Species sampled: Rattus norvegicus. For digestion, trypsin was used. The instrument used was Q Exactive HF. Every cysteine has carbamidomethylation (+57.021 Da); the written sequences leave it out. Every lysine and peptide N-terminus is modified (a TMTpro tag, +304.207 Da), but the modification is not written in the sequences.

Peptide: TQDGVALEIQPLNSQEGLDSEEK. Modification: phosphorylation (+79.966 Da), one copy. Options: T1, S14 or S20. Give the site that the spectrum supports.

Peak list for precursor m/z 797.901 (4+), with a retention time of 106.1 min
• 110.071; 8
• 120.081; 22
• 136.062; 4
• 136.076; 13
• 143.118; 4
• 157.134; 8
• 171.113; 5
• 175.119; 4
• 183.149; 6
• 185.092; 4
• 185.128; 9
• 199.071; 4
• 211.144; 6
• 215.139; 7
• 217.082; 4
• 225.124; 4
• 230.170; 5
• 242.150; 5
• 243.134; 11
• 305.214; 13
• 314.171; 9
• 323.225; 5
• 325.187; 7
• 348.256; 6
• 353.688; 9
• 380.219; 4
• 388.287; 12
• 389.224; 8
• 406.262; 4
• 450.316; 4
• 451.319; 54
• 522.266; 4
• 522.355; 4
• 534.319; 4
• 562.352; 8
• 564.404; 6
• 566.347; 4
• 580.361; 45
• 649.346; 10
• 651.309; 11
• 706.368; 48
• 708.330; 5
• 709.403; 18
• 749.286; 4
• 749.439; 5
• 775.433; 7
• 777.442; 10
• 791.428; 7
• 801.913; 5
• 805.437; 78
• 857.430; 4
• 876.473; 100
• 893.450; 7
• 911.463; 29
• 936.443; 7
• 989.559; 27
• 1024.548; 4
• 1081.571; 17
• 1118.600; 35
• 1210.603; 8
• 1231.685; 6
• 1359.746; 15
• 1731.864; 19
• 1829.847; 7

For y5 at 911.463, y7 at 1081.571 and y8 at 1210.603, S14 gives a match and placement on S20 gives none. b4 at 706.368, b5 at 805.437 and b6 at 876.473 can be explained by S14 but not by T1. Modified at S14: TQDGVALEIQPLNS(+79.97)QEGLDSEEK.

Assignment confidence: confident
Identified fragments: 143.118: int VA-CO, 157.134: int AL-CO, 171.113: int VA, 183.149: int PL-CO, 185.128: int AL, 199.071: int SE-H2O, 211.144: int PL, 215.139: int LE-CO, 217.082: int SE, 225.124: int LE-H2O, 242.150: int IQ, 243.134: int LE, 305.214: cleaved tag, 314.171: int ALE, 325.187: int PLN, 406.262: b1, 451.319: y1, 534.319: b2, 562.352: y2-H2O, 580.361: y2, 649.346: b3, 706.368: b4, 709.403: y3, 749.286: int PLNS(+79.97)QE, 777.442: a5, 805.437: b5, 876.473: b6, 893.450: y5-H2O, 911.463: y5, 989.559: b7, 1024.548: y6, 1081.571: y7, 1118.600: b8, 1210.603: y8, 1231.685: b9, 1359.746: b10, 1731.864: y13-H3PO4, 1829.847: y13